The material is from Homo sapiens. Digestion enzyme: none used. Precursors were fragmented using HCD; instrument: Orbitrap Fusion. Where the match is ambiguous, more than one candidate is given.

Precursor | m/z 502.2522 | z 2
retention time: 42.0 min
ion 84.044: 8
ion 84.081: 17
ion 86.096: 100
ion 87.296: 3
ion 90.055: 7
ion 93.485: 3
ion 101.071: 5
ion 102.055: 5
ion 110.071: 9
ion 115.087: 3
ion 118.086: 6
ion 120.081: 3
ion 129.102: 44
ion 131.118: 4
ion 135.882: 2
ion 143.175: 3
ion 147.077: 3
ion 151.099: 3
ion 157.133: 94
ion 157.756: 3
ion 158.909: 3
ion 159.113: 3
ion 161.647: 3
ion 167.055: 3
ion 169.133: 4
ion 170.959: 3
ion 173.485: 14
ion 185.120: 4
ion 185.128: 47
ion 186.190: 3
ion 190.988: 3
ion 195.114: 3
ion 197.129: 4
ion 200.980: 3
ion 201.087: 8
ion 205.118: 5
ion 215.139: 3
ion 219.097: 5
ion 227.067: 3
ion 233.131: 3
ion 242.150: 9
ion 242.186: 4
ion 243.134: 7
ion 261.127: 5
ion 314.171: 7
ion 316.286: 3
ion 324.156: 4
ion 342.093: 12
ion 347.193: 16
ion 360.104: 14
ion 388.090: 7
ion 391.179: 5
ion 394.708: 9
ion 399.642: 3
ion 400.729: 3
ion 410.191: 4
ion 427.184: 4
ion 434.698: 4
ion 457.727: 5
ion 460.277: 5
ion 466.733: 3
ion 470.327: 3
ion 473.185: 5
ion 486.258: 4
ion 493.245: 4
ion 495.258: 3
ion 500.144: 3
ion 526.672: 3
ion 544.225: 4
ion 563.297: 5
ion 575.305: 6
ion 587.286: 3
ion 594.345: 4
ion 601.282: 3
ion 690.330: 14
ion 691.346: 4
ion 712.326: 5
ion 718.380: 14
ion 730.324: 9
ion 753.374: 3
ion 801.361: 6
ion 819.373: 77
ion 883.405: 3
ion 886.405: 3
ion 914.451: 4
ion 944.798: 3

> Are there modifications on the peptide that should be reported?
No, none.

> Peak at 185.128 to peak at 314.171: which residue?
The gap is 129.043, which matches glutamate (E), residue mass 129.043.

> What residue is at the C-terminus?
Alanine, i.e. A.

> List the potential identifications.
1. AIEDDIKEA 99%

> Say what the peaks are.
84.04 imm(E-H2O); 84.08 imm(K-NH3); 86.10 imm(L/I); 90.06 y1; 102.06 imm(E); 157.13 a2; 185.13 b2; 201.09 y2-H2O; 215.14 internal IE-CO; 219.10 y2; 242.19 internal IK; 243.13 internal IE; 314.17 b3; 342.09 internal EDD-H2O; 347.19 y3; 360.10 internal EDD; 410.19 y7^2+; 457.73 b8^2+; 460.28 y4; 466.73 y8^2+; 473.19 internal IEDD; 486.26 internal DIKE; 493.25 precursor-H2O^2+; 544.23 b5; 575.31 y5; 690.33 y6; 801.36 y7-H2O; 819.37 y7; 914.45 b8

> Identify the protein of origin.
Remodeling and spacing factor 1 (RSF1, Q96T23), residues 1033 to 1041.

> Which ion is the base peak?
Assignment for m/z 86.096: imm(L/I), i.e. the immonium ion of leucine or isoleucine.

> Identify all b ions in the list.
b2, b3, b5 and b8.